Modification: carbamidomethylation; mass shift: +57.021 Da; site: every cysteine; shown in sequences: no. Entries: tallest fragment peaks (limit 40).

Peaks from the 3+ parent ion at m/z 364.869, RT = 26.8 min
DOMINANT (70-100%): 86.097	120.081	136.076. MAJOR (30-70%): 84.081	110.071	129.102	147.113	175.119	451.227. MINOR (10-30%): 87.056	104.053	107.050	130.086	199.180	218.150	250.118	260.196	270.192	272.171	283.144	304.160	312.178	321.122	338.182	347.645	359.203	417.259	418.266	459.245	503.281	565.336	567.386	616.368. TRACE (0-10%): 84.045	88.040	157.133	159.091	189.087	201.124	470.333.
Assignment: MQEHPPLIK
Confidence in the match: 98%
Modifications: none; Formula: C49H81N13O13S; Monoisotopic mass: 1091.5798 Da; Intensity explained: 40%; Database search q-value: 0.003; Neutral mass: 1091.585 Da
Fragment matches: 147.113 y1 | 260.196 y2 | 470.333 y4 | 567.386 y5 | 129.102 y1-H2O | 130.086 y1-NH3 | 84.045 imm(E-H2O) | 84.081 imm(K-NH3) | 86.097 imm(L/I) | 104.053 imm(M) | 110.071 imm(H)

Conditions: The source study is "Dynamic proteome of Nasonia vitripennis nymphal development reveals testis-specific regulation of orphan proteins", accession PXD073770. The origin of the sample is Nasonia vitripennis. enzyme=trypsin. Spectra from Q Exactive HF.